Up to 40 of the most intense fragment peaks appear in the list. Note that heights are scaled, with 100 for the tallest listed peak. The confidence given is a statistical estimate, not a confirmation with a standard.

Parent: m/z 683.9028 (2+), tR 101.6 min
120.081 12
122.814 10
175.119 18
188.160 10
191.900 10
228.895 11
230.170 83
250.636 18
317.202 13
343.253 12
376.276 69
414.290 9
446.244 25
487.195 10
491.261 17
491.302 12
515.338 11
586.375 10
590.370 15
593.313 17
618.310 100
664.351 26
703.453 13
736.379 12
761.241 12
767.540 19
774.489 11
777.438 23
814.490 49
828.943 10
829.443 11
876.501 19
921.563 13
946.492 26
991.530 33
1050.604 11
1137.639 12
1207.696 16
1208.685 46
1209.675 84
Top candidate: [+229.1629]-SEFALVDK[+229.1629]
Assignment confidence: confident
Modified residues: a TMT 6/10/11-plex tag on the N-terminus and a TMT 6/10/11-plex tag on K8; Elemental formula: C57[13C]8H105N11[15N]2O18; Mass error: +0.1 ppm; Share of listed intensity explained: 42%; Bonds covered: 7 of 7; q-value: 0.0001; Residues the ladder does not order: none
Identified fragments: 376.28 = y_1; 491.30 = y_2; 590.37 = y_3; 703.45 = y_4; 774.49 = y_5; 921.56 = y_6; 1050.60 = y_7; 317.20 = b_1; 446.24 = b_2; 593.31 = b_3; 664.35 = b_4; 777.44 = b_5; 876.50 = b_6; 991.53 = b_7; 120.08 = immonium F; 230.17 = tag ion

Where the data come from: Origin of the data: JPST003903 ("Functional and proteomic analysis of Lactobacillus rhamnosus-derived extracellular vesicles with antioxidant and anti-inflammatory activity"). This one is from Lacticaseibacillus rhamnosus. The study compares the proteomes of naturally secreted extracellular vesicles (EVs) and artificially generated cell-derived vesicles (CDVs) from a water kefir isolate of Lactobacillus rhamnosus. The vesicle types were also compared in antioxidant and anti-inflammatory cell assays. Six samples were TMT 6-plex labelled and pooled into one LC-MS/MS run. Sample details: strain: BS-Pro-8 (KCTC 15876BP); material: bacterial vesicles (extracellular vesicles and cell-derived vesicles, pooled); method: TMT 6-plex, nano-LC C18, Orbitrap Exploris 480; tmt channels: extracellular vesicles and cell-derived vesicles. Protein digestion was performed with trypsin. Ion dissociation was performed by HCD.